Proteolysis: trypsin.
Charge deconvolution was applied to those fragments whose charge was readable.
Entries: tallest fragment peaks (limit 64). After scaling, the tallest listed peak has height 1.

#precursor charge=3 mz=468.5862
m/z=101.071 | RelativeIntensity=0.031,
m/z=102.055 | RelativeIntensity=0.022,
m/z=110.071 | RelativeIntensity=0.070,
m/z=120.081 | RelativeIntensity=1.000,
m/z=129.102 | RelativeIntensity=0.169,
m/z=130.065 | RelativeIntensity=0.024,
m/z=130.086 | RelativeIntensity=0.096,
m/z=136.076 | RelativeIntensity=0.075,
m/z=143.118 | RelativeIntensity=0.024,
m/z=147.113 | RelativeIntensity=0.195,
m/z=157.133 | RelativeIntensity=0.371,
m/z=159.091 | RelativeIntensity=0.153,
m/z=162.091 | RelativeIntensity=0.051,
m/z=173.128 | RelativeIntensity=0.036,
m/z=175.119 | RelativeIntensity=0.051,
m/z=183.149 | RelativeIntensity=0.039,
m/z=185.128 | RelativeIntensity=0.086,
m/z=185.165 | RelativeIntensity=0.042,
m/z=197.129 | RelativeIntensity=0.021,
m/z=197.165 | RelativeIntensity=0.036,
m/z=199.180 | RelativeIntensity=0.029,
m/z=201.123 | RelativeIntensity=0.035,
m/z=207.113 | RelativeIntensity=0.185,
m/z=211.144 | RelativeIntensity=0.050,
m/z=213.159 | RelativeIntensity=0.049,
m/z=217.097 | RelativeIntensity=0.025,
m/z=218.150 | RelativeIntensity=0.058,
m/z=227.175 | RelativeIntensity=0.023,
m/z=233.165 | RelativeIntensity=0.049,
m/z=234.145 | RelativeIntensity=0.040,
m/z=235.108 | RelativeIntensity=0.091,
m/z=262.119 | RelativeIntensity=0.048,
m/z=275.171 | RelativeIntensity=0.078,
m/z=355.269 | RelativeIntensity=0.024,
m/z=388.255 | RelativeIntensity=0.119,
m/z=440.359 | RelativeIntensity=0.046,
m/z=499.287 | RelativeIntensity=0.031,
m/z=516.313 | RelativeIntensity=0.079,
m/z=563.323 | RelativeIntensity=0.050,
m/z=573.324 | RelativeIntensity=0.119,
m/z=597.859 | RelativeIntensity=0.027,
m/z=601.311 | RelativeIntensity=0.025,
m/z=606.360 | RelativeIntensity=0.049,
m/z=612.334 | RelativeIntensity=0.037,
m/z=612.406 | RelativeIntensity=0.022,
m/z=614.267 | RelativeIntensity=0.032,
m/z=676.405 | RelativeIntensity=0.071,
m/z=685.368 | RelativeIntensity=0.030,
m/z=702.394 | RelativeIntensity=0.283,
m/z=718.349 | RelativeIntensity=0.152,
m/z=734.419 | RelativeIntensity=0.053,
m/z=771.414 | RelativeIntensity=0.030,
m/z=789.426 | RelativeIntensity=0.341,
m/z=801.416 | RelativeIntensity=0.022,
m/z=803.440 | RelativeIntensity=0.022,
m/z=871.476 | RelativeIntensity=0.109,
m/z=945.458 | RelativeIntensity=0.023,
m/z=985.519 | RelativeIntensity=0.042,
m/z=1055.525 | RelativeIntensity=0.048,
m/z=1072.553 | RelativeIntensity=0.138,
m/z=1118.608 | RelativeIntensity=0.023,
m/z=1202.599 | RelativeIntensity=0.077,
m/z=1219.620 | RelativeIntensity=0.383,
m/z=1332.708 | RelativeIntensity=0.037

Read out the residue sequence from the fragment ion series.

A precursor at m/z 468.5862 with charge 3+ means a neutral mass of 1402.737 Da.

y ions: C-terminus first, starting mass water plus a proton (19.018):
y1 147.113: +128.095 = K
y2 218.150: +71.037 = A
y3 275.171: +57.021 = G
y4 388.255: +113.084 = L/I
y6 606.360: +218.105 = a mass that would fit A + F
y7 734.419: +128.059 = Q
y8 871.476: +137.057 = H
y9 985.519: +114.043 = N
y10 1072.553: +87.034 = S
y11 1219.620: +147.067 = F
y12 1332.708: +113.088 = L/I
Going from the last y ion to the whole peptide (MH+): 71.04 = A

b ladder from the N-terminus, baseline proton = 1.007:
b2 185.128: +184.121 = a mass that would fit A + L/I
b ion 945.458: +760.330 = a stretch of undetermined residues

Between the cleavages of b 945.458 and y 606.360, by the precursor mass: 147.07 = F
Between the cleavages of b 945.458 and y 388.255, by the precursor mass: 71.04 = A

Assigned peptide ALFSNHQFAIGAK, theoretical mass 1402.736 Da. The masses do not tell L from I, so that choice is not read from the ladders.

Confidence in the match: 99%
Ion assignments: imm. Q 101.071 | imm. H 110.071 | imm. F 120.081 | y1-H2O 129.102 | y1-NH3 130.086 | y1 147.113 | a2 157.133 | b2 185.128 | y2-NH3 201.123 | internal FS-CO 207.113 | internal FS-H2O 217.097 | y2 218.150 | internal FS 235.108 | y3 275.171 | y4 388.255 | y11-H2O++ 601.311 | y6 606.360 | y7 734.419 | y8 871.476 | b8 945.458 | y9 985.519 | y10-NH3 1055.525 | y10 1072.553 | y11-NH3 1202.599 | y11 1219.620 | y12 1332.708